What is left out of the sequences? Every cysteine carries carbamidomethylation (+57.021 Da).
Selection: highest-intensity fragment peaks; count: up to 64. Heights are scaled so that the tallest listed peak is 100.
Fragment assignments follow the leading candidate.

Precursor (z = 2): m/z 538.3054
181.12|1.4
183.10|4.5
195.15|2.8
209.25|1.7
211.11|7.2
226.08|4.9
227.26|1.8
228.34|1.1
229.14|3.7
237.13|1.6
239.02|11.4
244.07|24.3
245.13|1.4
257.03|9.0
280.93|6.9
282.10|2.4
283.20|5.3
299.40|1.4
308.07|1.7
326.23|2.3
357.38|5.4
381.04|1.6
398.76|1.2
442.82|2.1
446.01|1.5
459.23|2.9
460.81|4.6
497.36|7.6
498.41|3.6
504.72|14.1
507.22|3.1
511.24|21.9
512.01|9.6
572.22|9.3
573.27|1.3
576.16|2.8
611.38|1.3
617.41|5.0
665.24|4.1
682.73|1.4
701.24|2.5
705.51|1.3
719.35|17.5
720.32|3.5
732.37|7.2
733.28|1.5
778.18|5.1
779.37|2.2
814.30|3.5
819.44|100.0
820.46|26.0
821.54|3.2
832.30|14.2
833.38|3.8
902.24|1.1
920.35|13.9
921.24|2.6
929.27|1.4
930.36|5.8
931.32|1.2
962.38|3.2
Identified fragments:
- y2, 244.07
- y3, 357.38
- y5, 617.41
- y6, 732.37
- y7, 819.44
- y8, 920.35
- y8++, 460.81
- b2, 257.03
- b4, 459.23
- b5, 572.22
- b6, 719.35
- b7, 832.30
- y2-H2O, 226.08
- b2-H2O, 239.02
- b3-H2O, 326.23
- b6-H2O, 701.24
- b7-H2O, 814.30
- a2, 229.14
- b5 isotope, 573.27
- b6 isotope, 720.32
- y6 isotope, 733.28
- y7 isotope, 820.46
- b7 isotope, 833.38
- y8 isotope, 921.24
Match: (ac)-ITSDIFIPK, probability 85%
Modifications: acetylation on the N-terminus; Error: +0.1 ppm; Share of listed intensity explained: 66%; Cleavages seen: 7 of 8; From protein: Ribonuclease R (rnr, O32231); Position in protein: 160-168; Protein's organism: Bacillus subtilis; Measured neutral mass: 1074.596 Da; Order not fixed by the main ion series: P8-K9

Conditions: The biological source of the sample is Bacillus subtilis subsp. subtilis str. 168. Sample conditions: strain: 168; material: cells; medium: LB; extract: anti-FLAG affinity pull-down, in-gel tryptic digest. Protein digestion was performed with trypsin. Tandem mass spectra were obtained on Q Exactive Plus. Fragment masses are of low resolution, good to about 0.5 m/z.